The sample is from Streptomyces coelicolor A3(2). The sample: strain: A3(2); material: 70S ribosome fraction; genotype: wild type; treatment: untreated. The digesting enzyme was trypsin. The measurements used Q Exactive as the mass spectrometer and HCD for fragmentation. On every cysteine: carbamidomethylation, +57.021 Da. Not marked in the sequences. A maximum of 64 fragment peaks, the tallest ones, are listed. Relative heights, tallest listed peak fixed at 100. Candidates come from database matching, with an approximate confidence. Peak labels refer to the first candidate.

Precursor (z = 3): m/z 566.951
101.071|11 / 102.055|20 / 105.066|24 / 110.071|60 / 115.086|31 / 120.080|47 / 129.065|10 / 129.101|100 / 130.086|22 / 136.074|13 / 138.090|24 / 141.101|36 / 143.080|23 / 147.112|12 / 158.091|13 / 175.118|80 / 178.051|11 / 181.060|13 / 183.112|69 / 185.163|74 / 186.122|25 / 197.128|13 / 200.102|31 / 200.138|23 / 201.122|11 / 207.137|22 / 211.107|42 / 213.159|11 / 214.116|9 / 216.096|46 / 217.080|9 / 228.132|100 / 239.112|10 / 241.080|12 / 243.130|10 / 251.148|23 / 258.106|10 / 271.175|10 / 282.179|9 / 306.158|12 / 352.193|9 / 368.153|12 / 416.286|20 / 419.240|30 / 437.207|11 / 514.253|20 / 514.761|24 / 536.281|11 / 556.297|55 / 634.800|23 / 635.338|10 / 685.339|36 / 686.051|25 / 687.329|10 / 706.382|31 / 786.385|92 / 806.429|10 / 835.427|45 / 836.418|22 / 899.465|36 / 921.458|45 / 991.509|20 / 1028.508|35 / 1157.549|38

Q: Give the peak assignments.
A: b2 (228.132), y6 (786.385), y1 (175.118), imm H (110.071), y4 (556.297), b2-NH3 (211.107), y9 (1157.549), y7 (899.465), y5 (685.339), y8 (1028.508), y3 (419.240), y8²⁺ (514.761), y10-NH3²⁺ (634.800), a2 (200.138), imm E (102.055), y1-NH3 (158.091), internal-TEH (368.153), y2 (306.158), imm Q (101.071)

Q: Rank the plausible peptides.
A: {"LNVSQEELTEHLMR": "99%"}

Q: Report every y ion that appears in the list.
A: y1, y2, y3, y4, y5, y6, y7, y8 and y9.

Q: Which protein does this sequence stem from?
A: Trigger factor (tig, Q9F314), residues 367 to 380.

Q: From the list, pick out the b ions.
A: b2.

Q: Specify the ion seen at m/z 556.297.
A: The signal at m/z 556.297 corresponds to y4, namely the last 4 residues (HLMR), charge 1+.